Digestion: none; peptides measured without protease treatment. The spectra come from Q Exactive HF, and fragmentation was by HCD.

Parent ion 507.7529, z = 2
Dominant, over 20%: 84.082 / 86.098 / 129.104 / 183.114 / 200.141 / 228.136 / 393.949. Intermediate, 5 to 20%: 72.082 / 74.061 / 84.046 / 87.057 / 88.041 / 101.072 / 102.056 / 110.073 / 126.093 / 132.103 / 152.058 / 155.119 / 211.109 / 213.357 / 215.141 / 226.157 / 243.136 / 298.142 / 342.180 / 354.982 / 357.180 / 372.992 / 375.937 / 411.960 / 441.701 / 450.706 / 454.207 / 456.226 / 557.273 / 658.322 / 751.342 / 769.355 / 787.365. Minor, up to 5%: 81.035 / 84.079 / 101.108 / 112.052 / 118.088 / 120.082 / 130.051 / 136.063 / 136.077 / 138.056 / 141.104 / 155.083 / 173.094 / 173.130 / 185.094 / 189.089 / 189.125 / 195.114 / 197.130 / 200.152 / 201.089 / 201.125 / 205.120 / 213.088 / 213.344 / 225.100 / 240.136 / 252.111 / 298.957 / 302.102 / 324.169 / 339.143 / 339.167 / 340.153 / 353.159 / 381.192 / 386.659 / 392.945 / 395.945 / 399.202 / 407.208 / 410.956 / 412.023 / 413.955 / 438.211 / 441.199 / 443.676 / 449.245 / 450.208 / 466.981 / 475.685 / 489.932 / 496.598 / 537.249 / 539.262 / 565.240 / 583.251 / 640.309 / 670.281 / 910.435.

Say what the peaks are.
- 72.08: immonium V
- 74.06: immonium T
- 84.05: immonium E-H2O
- 86.10: immonium L/I
- 87.06: a(1)
- 102.06: immonium E
- 110.07: immonium H
- 118.09: y(1)
- 200.14: a(2)
- 205.12: y(2)
- 211.11: b(2)-NH3
- 228.14: b(2)
- 252.11: int(GGH)
- 324.17: y(3)-H2O
- 339.14: int(GGHS)
- 339.17: b(3)-H2O
- 340.15: b(3)-NH3
- 342.18: y(3)
- 353.16: int(TGGH)
- 357.18: b(3)
- 381.19: y(4)-H2O
- 399.20: y(4)
- 438.21: y(5)-H2O
- 441.20: b(4)-NH3
- 456.23: y(5)
- 539.26: y(6)-H2O
- 557.27: y(6)
- 640.31: y(7)-H2O
- 658.32: y(7)
- 769.36: y(8)-H2O
- 787.37: y(8)

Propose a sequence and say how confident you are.
NLETTGGHSV [firm, 99%]